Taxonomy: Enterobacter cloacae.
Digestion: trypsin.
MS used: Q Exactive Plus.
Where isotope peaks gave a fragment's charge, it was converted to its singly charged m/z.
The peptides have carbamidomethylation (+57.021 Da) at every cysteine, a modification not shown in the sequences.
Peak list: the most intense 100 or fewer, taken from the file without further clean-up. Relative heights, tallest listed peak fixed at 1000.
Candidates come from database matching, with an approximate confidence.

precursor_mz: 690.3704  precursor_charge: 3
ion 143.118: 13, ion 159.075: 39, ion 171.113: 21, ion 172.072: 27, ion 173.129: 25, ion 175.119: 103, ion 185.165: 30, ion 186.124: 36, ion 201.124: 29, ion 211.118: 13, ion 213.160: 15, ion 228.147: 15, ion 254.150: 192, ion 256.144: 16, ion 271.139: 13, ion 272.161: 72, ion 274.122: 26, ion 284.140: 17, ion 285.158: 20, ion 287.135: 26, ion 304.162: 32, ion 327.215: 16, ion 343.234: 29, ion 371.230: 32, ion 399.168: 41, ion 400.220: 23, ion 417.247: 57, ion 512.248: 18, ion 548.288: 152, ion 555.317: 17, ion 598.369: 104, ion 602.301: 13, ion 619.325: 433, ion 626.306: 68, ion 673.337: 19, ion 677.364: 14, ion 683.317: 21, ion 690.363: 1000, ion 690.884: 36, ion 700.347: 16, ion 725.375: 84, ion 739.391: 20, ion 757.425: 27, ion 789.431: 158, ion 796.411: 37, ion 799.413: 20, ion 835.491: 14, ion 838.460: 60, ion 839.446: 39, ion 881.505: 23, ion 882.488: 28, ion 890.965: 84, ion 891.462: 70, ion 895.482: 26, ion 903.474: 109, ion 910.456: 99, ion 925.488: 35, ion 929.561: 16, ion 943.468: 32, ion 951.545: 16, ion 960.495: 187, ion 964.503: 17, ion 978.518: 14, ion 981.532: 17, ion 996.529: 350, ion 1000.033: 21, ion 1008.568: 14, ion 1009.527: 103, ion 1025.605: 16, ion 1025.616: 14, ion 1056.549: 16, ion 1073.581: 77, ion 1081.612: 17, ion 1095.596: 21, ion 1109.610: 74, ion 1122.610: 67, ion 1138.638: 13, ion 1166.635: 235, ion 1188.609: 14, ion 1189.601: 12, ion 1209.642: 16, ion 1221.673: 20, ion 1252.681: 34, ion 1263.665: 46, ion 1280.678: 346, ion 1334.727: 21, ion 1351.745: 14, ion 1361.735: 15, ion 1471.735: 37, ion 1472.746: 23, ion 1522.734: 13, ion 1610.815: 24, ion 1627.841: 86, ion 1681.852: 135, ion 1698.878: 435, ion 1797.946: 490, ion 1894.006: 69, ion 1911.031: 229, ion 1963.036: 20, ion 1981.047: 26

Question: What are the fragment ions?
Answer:
m/z 175.119: y1
m/z 304.162: y2
m/z 417.247: y3
m/z 548.288: y4
m/z 619.325: y5
m/z 789.431: y7
m/z 903.474: y8
m/z 960.495: y9
m/z 1073.581: y10
m/z 1188.609: y11
m/z 1471.735: y13
m/z 1627.841: y14
m/z 1698.878: y15
m/z 1797.946: y16
m/z 1911.031: y17
m/z 159.075: b2
m/z 272.161: b3
m/z 371.230: b4
m/z 598.369: b6
m/z 881.505: b8
m/z 996.529: b9
m/z 1109.610: b10
m/z 1166.635: b11
m/z 1280.678: b12
m/z 287.135: y2-NH3
m/z 400.220: y3-NH3
m/z 602.301: y5-NH3
m/z 673.337: y6-NH3
m/z 943.468: y9-NH3
m/z 1056.549: y10-NH3
m/z 1610.815: y14-NH3
m/z 1681.852: y15-NH3
m/z 890.965: y16-NH3^2
m/z 1894.006: y17-NH3
m/z 1981.047: y18-NH3
m/z 254.150: b3-H2O
m/z 978.518: b9-H2O
m/z 1361.735: b13-H2O
m/z 343.234: a4
m/z 1081.612: a10
m/z 1138.638: a11
m/z 1252.681: a12
m/z 143.118: int. VA-CO
m/z 171.113: int. VA
m/z 172.072: int. GN
m/z 173.129: int. SL-CO
m/z 185.165: int. LV-CO
m/z 201.124: int. SL
m/z 213.160: int. LV
m/z 228.147: int. AR
m/z 256.144: int. PW-CO
m/z 271.139: int. GNV
m/z 274.122: int. AAM
m/z 284.140: int. PW
m/z 285.158: int. LGN
m/z 327.215: int. VAR
m/z 399.168: int. PWD
m/z 512.248: int. PWDL
m/z 683.317: int. PWDLGN
m/z 891.462: y16-NH3^2 isotope
m/z 1472.746: y13 isotope

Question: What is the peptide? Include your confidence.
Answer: ASLVARPWDLGNVAAMLER [0.99]

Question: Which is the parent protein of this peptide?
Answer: DNA gyrase subunit A (gyrA, A0A7H8UF28), residues 408 to 426.

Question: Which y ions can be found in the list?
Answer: y1, y2, y3, y4, y5, y7, y8, y9, y10, y11, y13, y14, y15, y16 and y17.

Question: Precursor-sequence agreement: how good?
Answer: Against the calculated m/z of 690.3702, the error is +0.3 ppm.

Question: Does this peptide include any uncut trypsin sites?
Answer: No.